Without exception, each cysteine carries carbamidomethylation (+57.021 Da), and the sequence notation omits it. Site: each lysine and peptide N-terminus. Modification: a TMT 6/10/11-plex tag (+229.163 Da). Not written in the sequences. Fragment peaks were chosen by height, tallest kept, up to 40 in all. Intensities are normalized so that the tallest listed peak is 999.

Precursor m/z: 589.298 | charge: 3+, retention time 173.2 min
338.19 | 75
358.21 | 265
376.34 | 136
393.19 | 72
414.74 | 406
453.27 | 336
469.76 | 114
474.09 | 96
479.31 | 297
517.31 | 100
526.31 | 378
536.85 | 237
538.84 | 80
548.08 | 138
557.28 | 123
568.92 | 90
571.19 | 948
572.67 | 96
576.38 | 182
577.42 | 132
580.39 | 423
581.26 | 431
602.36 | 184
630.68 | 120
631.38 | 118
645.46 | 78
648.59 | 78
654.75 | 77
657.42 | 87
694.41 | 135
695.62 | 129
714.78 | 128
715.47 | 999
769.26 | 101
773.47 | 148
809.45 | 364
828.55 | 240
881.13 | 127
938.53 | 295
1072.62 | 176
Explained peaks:
y2	338.19
y3	453.27
y4	581.26
y5	694.41
y6	809.45
y7	938.53
y7++	469.76
y8++	526.31
b4	602.36
b5	715.47
b6	828.55
b6++	414.74
b7++	479.31
b8	1072.62
b8++	536.85
b10++	657.42
b11++	714.78
b10-H2O++	648.59
a3 or y8-H2O++	517.31
Sequences that fit:
#1 DAEGILEDLQS[Formyl]YR (90%)
PTMs: formylation on S11
Calculated monoisotopic mass: 1764.8733 Da
Intensity explained: 58%
Bonds covered: 8 of 12
Protein: CYFIP-related Rac1 interactor B (CYRIB, Q9NUQ9)
Residues whose order the peaks leave open: D1-G4, Y12-R13

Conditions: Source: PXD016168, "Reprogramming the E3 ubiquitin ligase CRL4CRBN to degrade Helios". The sample originates from Homo sapiens. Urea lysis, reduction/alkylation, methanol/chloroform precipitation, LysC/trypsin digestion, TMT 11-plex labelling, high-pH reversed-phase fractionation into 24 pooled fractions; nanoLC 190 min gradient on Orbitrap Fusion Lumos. Recorded for this sample: run type: fraction series; strain: Jurkat; material: cells; health: T-cell acute lymphoblastic leukemia cell line; time: 4 hours; tmt channels: vehicle (DMSO) x3, ALV1 1 µM, ALV2 1 µM; fraction: 13. The digest was prepared with trypsin. Acquisition: CID on Orbitrap Fusion Lumos. Fragment masses are of low resolution, good to about 0.5 m/z.